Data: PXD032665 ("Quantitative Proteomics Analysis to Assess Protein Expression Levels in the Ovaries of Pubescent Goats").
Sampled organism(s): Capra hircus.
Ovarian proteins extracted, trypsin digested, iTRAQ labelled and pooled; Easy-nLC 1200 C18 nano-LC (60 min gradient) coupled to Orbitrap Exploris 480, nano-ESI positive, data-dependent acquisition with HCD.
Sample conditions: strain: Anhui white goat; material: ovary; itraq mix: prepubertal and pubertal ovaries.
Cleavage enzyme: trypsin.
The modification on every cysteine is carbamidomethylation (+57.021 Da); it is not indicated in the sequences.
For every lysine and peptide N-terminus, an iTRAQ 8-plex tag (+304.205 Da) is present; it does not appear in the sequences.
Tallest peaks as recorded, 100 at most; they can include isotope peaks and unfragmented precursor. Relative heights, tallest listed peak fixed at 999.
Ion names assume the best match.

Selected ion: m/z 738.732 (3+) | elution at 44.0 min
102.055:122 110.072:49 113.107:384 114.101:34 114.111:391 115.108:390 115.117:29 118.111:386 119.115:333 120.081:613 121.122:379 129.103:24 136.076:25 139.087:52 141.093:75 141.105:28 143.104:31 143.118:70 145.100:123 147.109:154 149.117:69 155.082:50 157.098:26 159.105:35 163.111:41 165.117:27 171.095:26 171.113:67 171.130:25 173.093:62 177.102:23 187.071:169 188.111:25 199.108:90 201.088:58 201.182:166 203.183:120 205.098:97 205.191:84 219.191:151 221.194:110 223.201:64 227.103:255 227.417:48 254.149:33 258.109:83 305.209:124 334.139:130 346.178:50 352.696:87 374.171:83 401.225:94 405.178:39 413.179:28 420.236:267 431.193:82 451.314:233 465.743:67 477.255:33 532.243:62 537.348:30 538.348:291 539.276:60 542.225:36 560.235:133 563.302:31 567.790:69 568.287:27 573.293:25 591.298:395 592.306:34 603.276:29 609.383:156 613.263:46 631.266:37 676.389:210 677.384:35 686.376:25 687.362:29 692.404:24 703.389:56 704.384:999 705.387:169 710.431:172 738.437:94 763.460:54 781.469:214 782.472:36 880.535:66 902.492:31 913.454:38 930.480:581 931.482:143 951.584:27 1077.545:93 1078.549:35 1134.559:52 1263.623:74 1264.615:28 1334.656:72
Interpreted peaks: y1 +K (451.314) | y2 +S (538.348) | y3 +A (609.383) | y4 +T (710.431) | y5 +A (781.469) | y6 +V (880.535) | y7 +A (951.584) | b1 +N(deam) (420.236) | b2 +G (477.255) | b3 +N (591.298) | b4 +L (704.384) | b6 +PE (930.480) | b7 +F (1077.545) | b8 +G (1134.559) | b9 +E (1263.623) | b10 +A (1334.656) | y5-H2O (763.460) | b3-H2O (573.293) | b4-H2O (686.376) | b4-NH3 (687.362) | b6-NH3 (913.454) | a3 (563.302) | a4 (676.389) | internal-AV-CO (143.118) | internal-AT-H2O (155.082) | internal-AV (171.113) | internal-AT (173.093) | internal-FG-CO (177.102) | internal-GE (187.071) | internal-PE-CO (199.108) | internal-EA (201.088) | internal-FG (205.098) | internal-PE (227.103) | internal-EFG (334.139) | internal-PEF (374.171) | internal-FGEA (405.178) | internal-PEFG (431.193) | internal-PEFGE (560.235) | internal-PEFGEA (631.266) | imm. E (102.055) | cleaved tag (305.209) | tag reporter (113.107) | tag reporter (114.111) | tag reporter (115.108) | tag reporter (115.117) | tag reporter (118.111) | tag reporter (119.115) | tag reporter (121.122) | b3 13C (592.306) | b4 13C (705.387) | y5 13C (782.472) | b6 13C (931.482) | b7 13C (1078.549)
Ranked matches:
#1 N(deam)GNLPEFGEAVATASK, probability 99%
Elemental formula: C83[13C]14H156N24[15N]2O32
Monoisotopic mass: 2213.1789 Da
Bond coverage: 14 of 15
Measured neutral mass: 2213.174 Da
Stretches of unproven order: P5-E6